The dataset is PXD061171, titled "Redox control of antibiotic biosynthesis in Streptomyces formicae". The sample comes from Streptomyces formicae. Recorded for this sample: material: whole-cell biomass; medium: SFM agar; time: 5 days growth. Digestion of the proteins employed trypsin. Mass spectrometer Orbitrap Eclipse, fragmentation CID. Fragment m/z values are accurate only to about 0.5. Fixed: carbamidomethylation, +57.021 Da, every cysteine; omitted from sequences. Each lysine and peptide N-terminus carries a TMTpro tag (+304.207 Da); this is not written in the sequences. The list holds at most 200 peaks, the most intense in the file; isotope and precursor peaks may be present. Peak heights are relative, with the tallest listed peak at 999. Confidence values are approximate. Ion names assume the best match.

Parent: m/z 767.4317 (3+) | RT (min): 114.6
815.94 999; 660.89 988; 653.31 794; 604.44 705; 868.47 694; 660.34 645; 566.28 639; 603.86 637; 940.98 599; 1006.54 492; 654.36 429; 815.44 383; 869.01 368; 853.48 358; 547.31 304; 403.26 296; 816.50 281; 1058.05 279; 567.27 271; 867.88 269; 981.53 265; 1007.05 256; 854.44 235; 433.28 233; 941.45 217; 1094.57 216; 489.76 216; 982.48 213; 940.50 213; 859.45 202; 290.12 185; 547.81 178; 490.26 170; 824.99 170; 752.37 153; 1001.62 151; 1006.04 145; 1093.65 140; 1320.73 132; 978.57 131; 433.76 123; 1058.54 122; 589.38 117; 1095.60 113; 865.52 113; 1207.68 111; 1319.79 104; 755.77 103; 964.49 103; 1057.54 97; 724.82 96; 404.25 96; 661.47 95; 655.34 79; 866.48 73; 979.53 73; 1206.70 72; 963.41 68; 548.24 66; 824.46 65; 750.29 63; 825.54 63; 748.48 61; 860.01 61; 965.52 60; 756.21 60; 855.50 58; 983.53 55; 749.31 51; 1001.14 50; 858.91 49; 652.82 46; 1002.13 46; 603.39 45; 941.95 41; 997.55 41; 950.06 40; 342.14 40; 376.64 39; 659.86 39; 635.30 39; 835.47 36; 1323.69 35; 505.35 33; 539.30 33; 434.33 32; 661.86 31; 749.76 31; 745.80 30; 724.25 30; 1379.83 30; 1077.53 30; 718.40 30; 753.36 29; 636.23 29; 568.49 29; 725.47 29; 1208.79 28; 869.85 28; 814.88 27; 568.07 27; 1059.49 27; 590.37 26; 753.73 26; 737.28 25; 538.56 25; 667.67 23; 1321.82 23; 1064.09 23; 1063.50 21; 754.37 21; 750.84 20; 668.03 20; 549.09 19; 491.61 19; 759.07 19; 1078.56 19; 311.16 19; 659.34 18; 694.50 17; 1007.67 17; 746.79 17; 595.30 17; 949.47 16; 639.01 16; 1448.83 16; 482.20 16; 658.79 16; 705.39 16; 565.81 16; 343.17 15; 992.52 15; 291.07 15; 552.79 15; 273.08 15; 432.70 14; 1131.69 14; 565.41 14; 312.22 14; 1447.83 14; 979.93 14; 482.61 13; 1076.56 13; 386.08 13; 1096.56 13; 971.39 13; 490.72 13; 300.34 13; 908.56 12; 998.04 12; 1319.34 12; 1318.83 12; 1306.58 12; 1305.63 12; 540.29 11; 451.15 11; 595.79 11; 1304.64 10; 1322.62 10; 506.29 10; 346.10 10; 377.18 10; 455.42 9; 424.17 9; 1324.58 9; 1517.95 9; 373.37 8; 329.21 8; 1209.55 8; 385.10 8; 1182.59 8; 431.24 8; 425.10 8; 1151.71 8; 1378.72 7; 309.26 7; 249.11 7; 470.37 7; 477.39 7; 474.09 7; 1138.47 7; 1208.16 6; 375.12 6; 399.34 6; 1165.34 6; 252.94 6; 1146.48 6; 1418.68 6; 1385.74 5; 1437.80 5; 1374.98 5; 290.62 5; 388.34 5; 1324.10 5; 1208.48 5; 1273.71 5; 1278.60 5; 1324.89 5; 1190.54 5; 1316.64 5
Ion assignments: 290.12 [y2 +DR], 403.26 [y3 +I], 566.28 [y4 +Y], 653.31 [y5 +S], 853.48 [y7 +SL], 981.53 [y8 +Q], 1094.57 [y9 +L], 547.81 [y9++], 1207.68 [y10 +L], 604.44 [y10++], 718.40 [y12++ +ID], 941.45 [y16++], 589.38 [b3 +NGI], 752.37 [b4 +Y], 865.52 [b5 +I], 433.28 [b5++], 978.57 [b6 +I], 1093.65 [b7 +D], 1206.70 [b8 +L], 603.86 [b8++], 1319.79 [b9 +L], 660.89 [b9++], 724.82 [b10++ +Q], 824.46 [b12++ +SL], 868.47 [b13++ +S], 1006.54 [b15++ +YI], 635.30 [y5-H2O], 748.48 [y6-H2O], 835.47 [y7-H2O], 964.49 [y8-NH3], 1077.53 [y9-NH3], 815.44 [b12-H2O++], 940.50 [b14-H2O++], 404.25 [y3 iso1], 567.27 [y4 iso1], 590.37 [b3 iso1], 654.36 [y5 iso1], 753.36 [b4 iso1], 854.44 [y7 iso1], 866.48 [b5 iso1], 965.52 [y8-NH3 iso1], 979.53 [b6 iso1], 1078.56 [y9-NH3 iso1], 1095.60 [y9 iso1]
Peptide call: NGIYIIDLLQSLSYIDR [99%]
Modified residues: only the fixed ones; Molecular formula: C99[13C]7H171N23[15N]2O31; Calculated monoisotopic mass: 2299.2748 Da; Mass error: -0.7 ppm; From protein: Small ribosomal subunit protein uS2 (rpsB, A0A291QG86); Protein positions: 36-52; Organism: Streptomyces formicae; Order taken from the database: G2-I3, S11-L12, D16-R17